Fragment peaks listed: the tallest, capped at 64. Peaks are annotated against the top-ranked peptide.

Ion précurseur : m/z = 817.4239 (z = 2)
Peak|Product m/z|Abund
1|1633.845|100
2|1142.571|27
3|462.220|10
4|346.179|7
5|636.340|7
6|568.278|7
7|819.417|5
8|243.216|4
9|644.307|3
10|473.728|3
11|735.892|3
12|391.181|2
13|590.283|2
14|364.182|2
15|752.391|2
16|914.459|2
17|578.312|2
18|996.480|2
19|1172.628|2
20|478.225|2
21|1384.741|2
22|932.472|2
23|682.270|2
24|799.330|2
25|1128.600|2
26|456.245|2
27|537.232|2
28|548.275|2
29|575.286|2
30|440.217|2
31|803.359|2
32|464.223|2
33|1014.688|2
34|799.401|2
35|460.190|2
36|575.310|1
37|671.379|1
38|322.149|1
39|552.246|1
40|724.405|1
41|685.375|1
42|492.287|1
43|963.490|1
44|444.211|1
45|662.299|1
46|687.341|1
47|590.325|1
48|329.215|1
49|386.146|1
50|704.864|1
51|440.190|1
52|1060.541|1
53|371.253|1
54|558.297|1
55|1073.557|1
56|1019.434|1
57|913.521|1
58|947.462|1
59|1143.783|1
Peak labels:
- y3, 391.18
- y4, 462.22
- y5, 575.31
- y10, 1142.57
- y13++, 735.89
- b3, 364.18
- b4, 492.29
- b8++, 473.73
- b10, 1172.63
- y4-H2O, 444.21
- y8-NH3, 914.46
- b3-H2O, 346.18
- b6-H2O, 685.38
- b10-NH3++, 578.31
- p, 1633.85
- int(SLK), 329.22
Peptide call: YSLKPNDQILAEDK [almost certain]
Modified residues: none
Calculated monoisotopic mass: 1632.8359 Da
Mass error: -1.6 ppm
Matched intensity: 67%
Bond coverage: 7 of 13
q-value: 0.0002

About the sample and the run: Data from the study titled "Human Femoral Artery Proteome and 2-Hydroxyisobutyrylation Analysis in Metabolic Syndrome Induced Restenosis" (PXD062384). The origin of the sample is Homo sapiens. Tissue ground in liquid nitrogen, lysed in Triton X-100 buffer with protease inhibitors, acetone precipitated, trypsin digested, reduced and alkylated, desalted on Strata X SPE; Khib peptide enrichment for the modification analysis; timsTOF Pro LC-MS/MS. The protease used was trypsin. Instrument of acquisition: timsTOF Pro. Charge deconvolution was applied to those fragments whose charge was readable.